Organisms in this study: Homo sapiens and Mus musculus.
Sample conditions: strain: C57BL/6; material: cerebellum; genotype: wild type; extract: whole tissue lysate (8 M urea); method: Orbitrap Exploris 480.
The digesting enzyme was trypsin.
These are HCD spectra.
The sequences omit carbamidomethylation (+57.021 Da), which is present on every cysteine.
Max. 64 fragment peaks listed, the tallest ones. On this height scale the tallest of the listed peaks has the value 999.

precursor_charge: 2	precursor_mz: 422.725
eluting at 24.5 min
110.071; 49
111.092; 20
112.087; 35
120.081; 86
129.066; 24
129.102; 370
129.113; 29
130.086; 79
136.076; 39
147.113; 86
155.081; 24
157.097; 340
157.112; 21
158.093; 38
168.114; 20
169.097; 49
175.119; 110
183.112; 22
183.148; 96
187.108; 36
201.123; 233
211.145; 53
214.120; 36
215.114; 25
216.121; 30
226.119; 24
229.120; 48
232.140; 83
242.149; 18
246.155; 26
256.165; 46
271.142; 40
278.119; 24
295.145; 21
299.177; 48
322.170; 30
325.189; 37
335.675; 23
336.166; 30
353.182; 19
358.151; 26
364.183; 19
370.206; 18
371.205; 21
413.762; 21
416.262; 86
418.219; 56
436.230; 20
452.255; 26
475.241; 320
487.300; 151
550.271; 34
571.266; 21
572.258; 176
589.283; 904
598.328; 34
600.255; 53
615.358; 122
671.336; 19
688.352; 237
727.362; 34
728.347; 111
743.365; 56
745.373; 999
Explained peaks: y1 +R (175.119), y2 +A (246.155), y6 (688.352), y7 +G (745.373), b2 +VG (157.097), y1-NH3 (158.093), y6-NH3²⁺ (336.166), y7-H2O (727.362), y7-NH3 (728.347), y7-H2O²⁺ (364.183), b3-H2O (226.119), a2 (129.102), H immonium (110.071), R-NH3 immonium (112.087), F immonium (120.081), R immonium (129.113)
Suggested sequence: VGSFHAAR (confidence 85%)
Elemental formula: C37H57N13O10
Theoretical neutral mass: 843.4351 Da
Intensity explained: 42%
Order not shown by the fragments: S3-A6